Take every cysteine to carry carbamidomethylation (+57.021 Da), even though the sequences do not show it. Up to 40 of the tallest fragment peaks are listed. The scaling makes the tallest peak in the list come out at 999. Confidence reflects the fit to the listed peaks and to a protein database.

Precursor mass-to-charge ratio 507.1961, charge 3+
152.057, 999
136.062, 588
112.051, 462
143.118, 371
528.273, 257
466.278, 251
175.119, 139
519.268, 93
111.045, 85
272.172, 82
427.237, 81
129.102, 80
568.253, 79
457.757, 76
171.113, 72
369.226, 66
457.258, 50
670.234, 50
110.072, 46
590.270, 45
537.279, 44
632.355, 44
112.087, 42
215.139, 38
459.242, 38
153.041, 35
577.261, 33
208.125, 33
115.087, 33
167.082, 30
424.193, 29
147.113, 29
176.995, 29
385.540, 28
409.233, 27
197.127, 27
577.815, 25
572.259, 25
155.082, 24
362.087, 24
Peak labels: 175.12 [y1 +R], 272.17 [y2 +P], 369.23 [y3 +P], 466.28 [y4 +P], 171.11 [b2 +AV], 632.36 [y6-H3PO4], 143.12 [a2], 112.09 [immonium R-NH3]
Leading candidate: AVES[+79.9663]RS[+79.9663]PS[+79.9663]PPPR
Confidence: firm
Calculated mass: 1518.5670 Da | Mass error: -0.4 ppm | Matched intensity: 23% | Measured neutral mass: 1518.566 Da | Order not fixed by the main ion series: A1-V2, E3-S8

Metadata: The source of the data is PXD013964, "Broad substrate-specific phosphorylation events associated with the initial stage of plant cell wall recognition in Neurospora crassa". Taxonomy: Neurospora crassa. Recorded for this sample: strain: FGSC 2489; genotype: wild type; medium: Vogel's salts, pre-grown on 2% sucrose; treatment: glucomannodextrins; dose: 2 mM; time: 2 minute; extract: IMAC phosphopeptide enrichment. Instrument used: Q Exactive.